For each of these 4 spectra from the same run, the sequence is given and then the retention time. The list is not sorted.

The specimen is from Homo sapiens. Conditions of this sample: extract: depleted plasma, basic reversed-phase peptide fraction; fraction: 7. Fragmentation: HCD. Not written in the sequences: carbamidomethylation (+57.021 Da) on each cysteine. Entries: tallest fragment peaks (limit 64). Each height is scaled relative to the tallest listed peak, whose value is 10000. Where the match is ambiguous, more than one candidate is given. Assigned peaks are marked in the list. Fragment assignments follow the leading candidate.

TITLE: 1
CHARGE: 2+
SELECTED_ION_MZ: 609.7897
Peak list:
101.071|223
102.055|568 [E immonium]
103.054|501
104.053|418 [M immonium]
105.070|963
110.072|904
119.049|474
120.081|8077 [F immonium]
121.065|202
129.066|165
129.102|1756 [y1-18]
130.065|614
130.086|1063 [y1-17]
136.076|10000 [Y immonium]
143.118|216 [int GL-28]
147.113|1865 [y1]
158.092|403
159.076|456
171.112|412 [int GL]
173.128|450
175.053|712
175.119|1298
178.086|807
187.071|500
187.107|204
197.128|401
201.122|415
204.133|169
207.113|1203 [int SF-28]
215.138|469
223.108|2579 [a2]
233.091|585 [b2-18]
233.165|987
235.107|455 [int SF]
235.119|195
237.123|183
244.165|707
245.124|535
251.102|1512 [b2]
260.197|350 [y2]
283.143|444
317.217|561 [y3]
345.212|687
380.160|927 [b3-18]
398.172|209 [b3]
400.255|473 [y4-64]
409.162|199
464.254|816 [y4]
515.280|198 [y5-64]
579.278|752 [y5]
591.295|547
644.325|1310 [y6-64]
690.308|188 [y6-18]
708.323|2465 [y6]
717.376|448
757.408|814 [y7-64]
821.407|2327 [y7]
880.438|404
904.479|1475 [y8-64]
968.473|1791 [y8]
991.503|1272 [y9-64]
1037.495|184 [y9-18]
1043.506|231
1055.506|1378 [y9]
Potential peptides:
- YSFLEDM(+15.99)GLK - secure, 99%
Recorded at 81.3 min

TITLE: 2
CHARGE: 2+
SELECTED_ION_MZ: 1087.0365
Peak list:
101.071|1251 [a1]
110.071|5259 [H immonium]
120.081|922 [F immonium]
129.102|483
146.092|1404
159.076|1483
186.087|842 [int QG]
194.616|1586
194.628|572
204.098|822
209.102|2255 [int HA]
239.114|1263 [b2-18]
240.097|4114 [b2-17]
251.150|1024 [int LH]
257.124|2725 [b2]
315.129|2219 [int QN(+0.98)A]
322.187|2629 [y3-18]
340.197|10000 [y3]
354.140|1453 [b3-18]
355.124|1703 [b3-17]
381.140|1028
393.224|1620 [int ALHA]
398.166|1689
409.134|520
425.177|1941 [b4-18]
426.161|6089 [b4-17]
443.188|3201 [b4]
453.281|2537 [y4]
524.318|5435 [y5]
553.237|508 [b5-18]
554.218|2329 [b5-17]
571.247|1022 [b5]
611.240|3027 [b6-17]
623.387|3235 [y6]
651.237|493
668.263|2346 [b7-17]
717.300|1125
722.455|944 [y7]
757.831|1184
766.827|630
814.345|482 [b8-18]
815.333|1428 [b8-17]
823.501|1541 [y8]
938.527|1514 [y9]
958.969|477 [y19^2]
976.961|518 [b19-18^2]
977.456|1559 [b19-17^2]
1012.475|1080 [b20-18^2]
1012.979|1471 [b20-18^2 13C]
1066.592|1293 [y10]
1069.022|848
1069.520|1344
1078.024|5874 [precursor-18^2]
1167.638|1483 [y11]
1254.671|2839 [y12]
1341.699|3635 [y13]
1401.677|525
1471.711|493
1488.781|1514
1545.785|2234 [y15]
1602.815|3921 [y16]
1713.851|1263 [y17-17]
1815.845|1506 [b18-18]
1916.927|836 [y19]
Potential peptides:
- QQN(+0.98)AQGGFSSTQDTVVALHAL - probable, 90%
Recorded at 92.9 min

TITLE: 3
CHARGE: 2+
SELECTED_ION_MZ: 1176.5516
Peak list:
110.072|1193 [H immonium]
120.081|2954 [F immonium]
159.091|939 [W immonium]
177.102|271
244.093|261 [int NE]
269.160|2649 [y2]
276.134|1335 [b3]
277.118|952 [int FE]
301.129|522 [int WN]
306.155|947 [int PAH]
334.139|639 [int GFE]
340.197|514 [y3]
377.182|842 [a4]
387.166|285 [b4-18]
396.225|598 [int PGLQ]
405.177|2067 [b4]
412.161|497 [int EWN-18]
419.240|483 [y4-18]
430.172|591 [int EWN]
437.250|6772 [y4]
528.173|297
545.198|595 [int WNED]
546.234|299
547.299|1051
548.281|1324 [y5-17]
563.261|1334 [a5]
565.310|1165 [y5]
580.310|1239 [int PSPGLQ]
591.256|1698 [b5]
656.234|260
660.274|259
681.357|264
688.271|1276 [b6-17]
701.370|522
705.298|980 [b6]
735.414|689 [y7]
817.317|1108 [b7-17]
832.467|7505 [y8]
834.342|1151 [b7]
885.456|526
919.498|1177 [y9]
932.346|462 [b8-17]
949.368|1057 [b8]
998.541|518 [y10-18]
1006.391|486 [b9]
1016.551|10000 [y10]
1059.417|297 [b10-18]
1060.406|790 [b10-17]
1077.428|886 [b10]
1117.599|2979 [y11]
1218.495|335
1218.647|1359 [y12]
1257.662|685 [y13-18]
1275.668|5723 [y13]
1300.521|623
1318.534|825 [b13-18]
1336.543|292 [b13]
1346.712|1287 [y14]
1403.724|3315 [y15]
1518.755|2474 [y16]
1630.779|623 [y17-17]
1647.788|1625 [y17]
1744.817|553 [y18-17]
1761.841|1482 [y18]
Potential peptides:
- AGFEWNEDGAGTTPSPGLQPAHL - secure, 99%
Recorded at 93.0 min

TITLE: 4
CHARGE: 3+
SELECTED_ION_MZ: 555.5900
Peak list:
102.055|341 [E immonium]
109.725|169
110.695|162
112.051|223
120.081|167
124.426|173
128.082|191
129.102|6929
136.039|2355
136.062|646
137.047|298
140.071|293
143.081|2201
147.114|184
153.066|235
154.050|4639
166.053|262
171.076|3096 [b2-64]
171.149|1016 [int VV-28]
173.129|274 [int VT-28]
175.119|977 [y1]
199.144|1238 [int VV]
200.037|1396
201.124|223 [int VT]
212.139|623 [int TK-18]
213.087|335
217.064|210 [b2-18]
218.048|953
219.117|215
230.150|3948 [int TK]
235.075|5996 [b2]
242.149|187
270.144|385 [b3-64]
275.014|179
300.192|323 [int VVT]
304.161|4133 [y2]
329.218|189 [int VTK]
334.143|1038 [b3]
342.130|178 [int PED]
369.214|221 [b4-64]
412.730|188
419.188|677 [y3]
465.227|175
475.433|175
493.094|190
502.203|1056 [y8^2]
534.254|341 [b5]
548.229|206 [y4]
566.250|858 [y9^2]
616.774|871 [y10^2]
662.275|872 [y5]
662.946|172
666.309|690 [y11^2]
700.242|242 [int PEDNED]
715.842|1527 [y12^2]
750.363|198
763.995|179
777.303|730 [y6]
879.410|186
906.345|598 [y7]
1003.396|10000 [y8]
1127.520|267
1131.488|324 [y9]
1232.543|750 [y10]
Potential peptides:
- SM(+15.99)VVTKPEDNEDER - probable, 90%
Recorded at 27.4 min